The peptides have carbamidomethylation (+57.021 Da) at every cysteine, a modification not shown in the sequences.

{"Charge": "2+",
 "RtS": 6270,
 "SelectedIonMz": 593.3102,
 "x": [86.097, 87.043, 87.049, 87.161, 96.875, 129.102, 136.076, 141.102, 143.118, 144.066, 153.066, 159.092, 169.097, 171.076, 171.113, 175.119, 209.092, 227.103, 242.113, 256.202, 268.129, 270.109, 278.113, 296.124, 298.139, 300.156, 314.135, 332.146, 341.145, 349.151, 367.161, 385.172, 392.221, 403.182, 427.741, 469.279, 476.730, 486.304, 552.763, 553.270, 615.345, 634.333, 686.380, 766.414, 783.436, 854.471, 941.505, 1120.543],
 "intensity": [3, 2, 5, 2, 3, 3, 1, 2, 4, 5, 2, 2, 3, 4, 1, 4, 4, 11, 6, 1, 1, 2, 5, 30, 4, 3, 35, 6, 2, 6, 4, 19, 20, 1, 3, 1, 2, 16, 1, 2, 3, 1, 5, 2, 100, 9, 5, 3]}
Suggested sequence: [Acetyl]-TTSAPAEPTLR (99%)
Mods: acetylation on the N-terminus
Calculated monoisotopic mass: 1184.6037 Da
Mass error: +1.8 ppm
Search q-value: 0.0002
Observed mass: 1184.606 Da
Order not shown by the fragments: P8-L10
Labelled peaks:
immonium L/I: 86.097
int. AP-CO: 141.102
b1: 144.066
int. AP: 169.097
y1: 175.119
b2-H2O: 227.103
int. PAE: 298.139
b3-H2O: 314.135
b3: 332.146
b4-H2O: 385.172
y7++: 392.221
b4: 403.182
y8++: 427.741
y4-NH3: 469.279
y4: 486.304
y5: 615.345
y6: 686.380
y7-NH3: 766.414
y7: 783.436
y8: 854.471
y9: 941.505

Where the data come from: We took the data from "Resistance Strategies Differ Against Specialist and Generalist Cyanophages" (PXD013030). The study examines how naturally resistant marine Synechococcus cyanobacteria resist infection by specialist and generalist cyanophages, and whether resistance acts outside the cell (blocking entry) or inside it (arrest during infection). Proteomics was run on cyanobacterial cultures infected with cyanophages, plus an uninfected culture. Sample conditions: organism: Synechococcus; treatment: cyanophage infection. Cleavage enzyme: trypsin. Mass spectrometer: Q Exactive. Fragmentation method: HCD.